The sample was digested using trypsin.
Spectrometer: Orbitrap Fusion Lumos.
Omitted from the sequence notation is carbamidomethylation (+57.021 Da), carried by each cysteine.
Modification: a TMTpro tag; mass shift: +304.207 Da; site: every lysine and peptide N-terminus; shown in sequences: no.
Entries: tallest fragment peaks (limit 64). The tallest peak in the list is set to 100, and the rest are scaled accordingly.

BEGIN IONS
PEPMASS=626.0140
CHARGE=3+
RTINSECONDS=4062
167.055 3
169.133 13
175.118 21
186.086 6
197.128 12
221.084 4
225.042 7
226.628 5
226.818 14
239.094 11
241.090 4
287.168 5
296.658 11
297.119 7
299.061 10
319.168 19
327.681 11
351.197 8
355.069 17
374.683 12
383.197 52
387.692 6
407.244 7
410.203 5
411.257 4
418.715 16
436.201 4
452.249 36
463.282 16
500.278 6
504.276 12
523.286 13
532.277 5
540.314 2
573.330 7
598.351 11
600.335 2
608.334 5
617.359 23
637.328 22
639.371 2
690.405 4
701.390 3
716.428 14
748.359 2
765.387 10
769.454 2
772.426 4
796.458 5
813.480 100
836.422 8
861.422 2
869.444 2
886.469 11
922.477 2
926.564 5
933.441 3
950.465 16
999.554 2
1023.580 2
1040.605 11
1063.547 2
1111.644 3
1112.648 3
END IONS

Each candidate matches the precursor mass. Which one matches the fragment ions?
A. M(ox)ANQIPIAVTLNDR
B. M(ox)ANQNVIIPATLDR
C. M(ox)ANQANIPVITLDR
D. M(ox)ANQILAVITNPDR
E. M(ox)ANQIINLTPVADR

(C)
The matched b and y ions number 6 for A, 7 for B, 16 for C, 6 for D and 6 for E.

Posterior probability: 0.99
Matched peaks:
internal-PV-CO	169.133
y(1)	175.118
internal-AN	186.086
internal-PV	197.128
y(7)++	407.244
internal-PVIT	411.257
b(1)	452.249
y(4)	504.276
b(2)	523.286
b(3)-CH4SO	573.330
y(5)-NH3	600.335
y(5)	617.359
b(3)	637.328
internal-PVITLD	639.371
b(4)-CH4SO	701.390
y(6)	716.428
b(4)-NH3	748.359
b(4)	765.387
b(5)-CH4SO	772.426
y(7)-NH3	796.458
y(7)	813.480
b(5)	836.422
b(6)-CH4SO	886.469
a(6)	922.477
y(8)	926.564
b(6)-NH3	933.441
b(6)	950.465
b(7)-CH4SO	999.554
y(9)-NH3	1023.580
y(9)	1040.605
b(7)	1063.547
y(10)	1111.644
y(10) isotope	1112.648